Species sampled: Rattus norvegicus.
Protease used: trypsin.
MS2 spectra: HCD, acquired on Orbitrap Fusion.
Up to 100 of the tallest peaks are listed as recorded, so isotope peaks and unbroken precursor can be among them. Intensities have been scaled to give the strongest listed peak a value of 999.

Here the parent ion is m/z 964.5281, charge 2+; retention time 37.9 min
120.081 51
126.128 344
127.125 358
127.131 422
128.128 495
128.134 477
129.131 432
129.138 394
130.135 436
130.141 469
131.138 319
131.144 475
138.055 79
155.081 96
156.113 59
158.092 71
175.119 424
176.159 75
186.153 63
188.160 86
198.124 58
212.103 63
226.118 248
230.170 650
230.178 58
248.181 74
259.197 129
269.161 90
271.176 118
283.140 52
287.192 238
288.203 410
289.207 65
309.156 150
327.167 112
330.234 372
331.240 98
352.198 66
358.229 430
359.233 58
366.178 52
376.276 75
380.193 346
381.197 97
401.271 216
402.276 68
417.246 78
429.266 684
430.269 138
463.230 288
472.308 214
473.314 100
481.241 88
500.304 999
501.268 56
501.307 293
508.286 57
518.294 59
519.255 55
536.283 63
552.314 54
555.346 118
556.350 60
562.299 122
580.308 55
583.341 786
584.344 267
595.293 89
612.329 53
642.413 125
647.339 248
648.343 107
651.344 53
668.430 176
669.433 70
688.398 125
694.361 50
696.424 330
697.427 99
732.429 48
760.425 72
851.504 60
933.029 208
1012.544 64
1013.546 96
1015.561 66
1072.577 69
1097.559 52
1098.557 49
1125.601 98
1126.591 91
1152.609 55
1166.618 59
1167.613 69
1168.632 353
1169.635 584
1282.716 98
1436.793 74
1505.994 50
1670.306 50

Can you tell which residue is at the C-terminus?
R, that is, arginine.

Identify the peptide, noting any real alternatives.
[TMT6plex]-GAAAM[Oxidation]IPGPQTVATEIR [99%]

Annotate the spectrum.
ion	m/z
reporter ion	126.128
reporter ion	127.125
reporter ion	127.131
reporter ion	128.128
reporter ion	128.134
reporter ion	129.131
reporter ion	129.138
reporter ion	130.135
reporter ion	130.141
reporter ion	131.138
reporter ion	131.144
y1-17	158.092
y1	175.119
whole tag	230.170
a1	259.197
y2-17	271.176
internal GPQ	283.140
b1	287.192
y2	288.203
y2 M+1	289.207
internal PQT-18	309.156
internal PQT	327.167
a2	330.234
a2 M+1	331.240
b2	358.229
b2 M+1	359.233
internal PGPQ	380.193
internal PGPQ M+1	381.197
a3	401.271
a3 M+1	402.276
y3	417.246
b3	429.266
b3 M+1	430.269
a4	472.308
a4 M+1	473.314
internal PGPQT	481.241
b4	500.304
y4-17	501.268
b4 M+1	501.307
y4	518.294
internal PGPQTV	580.308
b5-64	583.341
b5-64 M+1	584.344
b5	647.339
b5 M+1	648.343
y6	688.398
b6-64	696.424
b6-64 M+1	697.427
a6	732.429
b6	760.425
y11	1168.632

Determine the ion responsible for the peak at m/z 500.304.
Peak at m/z 500.304, assigned b4: the first 4 residues (GAAA), charge 1+.

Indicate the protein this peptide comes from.
Band 4.1-like protein 1 (Epb41l1, Q9WTP0), residues 763 to 779.